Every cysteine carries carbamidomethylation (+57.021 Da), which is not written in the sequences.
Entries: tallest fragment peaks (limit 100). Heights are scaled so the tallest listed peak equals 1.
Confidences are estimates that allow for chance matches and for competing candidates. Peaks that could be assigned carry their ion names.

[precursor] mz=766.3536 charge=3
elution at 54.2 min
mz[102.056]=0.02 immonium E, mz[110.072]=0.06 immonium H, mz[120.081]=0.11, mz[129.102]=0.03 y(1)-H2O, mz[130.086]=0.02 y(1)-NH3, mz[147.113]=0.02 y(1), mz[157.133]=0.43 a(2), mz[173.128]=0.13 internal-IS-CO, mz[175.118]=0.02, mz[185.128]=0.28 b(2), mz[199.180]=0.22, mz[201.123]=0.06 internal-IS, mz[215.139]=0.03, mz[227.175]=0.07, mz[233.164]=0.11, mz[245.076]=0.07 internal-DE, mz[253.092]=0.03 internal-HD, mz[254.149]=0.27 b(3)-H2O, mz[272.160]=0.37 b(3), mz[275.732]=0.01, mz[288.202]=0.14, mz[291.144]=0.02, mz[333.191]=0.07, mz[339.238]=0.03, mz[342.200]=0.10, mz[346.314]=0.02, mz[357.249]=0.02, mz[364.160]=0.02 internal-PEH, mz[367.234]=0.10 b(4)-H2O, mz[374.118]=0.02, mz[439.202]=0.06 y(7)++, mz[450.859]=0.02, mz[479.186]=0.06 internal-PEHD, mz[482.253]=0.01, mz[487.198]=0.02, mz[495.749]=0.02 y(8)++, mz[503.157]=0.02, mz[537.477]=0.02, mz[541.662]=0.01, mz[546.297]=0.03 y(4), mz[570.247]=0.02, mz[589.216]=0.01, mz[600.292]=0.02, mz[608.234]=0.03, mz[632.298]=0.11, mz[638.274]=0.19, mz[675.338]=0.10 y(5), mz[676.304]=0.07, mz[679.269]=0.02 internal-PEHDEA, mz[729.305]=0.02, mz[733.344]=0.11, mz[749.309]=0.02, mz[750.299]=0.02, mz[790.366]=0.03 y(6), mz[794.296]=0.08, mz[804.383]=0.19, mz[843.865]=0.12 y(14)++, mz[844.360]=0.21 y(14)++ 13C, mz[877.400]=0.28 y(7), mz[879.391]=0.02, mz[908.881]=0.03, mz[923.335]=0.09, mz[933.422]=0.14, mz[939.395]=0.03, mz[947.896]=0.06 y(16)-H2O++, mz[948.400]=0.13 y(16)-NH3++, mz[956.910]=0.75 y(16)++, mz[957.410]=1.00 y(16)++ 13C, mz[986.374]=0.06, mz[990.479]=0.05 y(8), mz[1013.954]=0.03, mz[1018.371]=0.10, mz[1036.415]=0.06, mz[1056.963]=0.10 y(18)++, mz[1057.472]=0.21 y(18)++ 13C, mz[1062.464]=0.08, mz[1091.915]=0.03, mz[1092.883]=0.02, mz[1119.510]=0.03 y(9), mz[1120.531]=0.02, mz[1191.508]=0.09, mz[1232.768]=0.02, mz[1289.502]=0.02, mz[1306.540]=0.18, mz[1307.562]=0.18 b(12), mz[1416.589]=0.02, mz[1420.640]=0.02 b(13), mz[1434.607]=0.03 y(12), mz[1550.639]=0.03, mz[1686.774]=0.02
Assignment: AISIPEHDEADEISDENREK
Match confidence: near certain
Modifications: none | Molecular formula: C94H149N27O40 | Mass error: -2.8 ppm | Bond coverage: 12 of 19 | Protein: CD166 antigen (ALCAM, Q13740) | Position in protein: 502-521 | Neutral mass: 2296.039 Da

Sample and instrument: The sample was sourced from Homo sapiens. Fragmentation method: HCD.